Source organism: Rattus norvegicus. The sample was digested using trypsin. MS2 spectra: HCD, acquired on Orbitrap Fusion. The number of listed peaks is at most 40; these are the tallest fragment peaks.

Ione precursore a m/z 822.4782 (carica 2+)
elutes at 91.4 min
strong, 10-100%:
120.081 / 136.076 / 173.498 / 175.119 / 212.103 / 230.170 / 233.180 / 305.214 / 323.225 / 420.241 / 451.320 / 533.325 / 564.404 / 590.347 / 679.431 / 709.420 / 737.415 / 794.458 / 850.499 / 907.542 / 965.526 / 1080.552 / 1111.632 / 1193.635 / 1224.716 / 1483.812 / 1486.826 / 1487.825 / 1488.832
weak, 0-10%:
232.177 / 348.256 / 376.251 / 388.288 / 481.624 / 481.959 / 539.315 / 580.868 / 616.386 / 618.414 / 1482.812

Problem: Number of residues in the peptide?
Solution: Number of residues: 9.

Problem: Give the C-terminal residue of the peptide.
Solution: Lysine, symbol K.

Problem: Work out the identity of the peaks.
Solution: y1 +K[TMTpro] 451.320, y2 +L 564.404, y3 +D 679.431, y4 +D 794.458, y5 +L 907.542, y7 +GF 1111.632, y8 +I 1224.716, b1 +[TMTpro]-D 420.241, b2 +I 533.325, b3 +G 590.347, b4 +F 737.415, b5 +L 850.499, b6 +D 965.526, b7 +D 1080.552, b8 +L 1193.635, a4 709.420, F immonium 120.081, tag ion 305.214

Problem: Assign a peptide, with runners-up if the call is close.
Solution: [TMTpro]-DIGFLDDLK[TMTpro] (0.99)

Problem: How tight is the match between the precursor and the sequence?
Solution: The mass error is -0.5 ppm, as the calculated m/z is 822.4786.